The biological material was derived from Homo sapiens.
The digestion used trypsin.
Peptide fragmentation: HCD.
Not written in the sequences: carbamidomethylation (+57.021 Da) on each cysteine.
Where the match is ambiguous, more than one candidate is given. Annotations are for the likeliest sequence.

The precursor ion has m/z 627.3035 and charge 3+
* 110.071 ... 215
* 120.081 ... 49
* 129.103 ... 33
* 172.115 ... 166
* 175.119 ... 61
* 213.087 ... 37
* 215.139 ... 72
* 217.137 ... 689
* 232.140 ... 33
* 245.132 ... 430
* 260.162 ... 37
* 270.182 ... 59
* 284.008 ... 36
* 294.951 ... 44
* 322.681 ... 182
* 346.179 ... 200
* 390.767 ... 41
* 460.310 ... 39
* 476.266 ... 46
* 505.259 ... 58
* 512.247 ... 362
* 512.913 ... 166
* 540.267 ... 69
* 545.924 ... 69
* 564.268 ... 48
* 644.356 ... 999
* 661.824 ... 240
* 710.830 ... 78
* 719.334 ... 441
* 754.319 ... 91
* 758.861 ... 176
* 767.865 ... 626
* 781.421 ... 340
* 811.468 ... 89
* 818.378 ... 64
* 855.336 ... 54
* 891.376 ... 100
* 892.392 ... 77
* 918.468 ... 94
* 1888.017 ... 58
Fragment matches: 175.119 (y1); 232.140 (y2); 476.266 (y4); 644.356 (y6); 322.681 (y6++); 781.421 (y7); 918.468 (y8); 661.824 (y12++); 719.334 (y13++); 767.865 (y14++); 512.247 (y14+++); 545.924 (y15+++); 245.132 (b2); 346.179 (b3); 710.830 (y13-NH3++); 758.861 (y14-H2O++); 217.137 (a2); 213.087 (internal-PN(deam)); 215.139 (internal-LT); 110.071 (imm(H)); 120.081 (imm(F))
Possible identities:
- MLTPN(deam)GFEAHHPAMLGR 99%
Modifications: deamidation on N5
Elemental formula: C82H126N24O23S2
Precursor error: +0.9 ppm
Matched intensity: 80%
Protein: Hepatocyte nuclear factor 6 (ONECUT1, Q9UBC0)
Location: 212-228
Protein's organism: Homo sapiens
Precursor neutral mass: 1878.889 Da
Order not shown by the fragments: M1-L2, G6-A9, P12-A13, M14-L15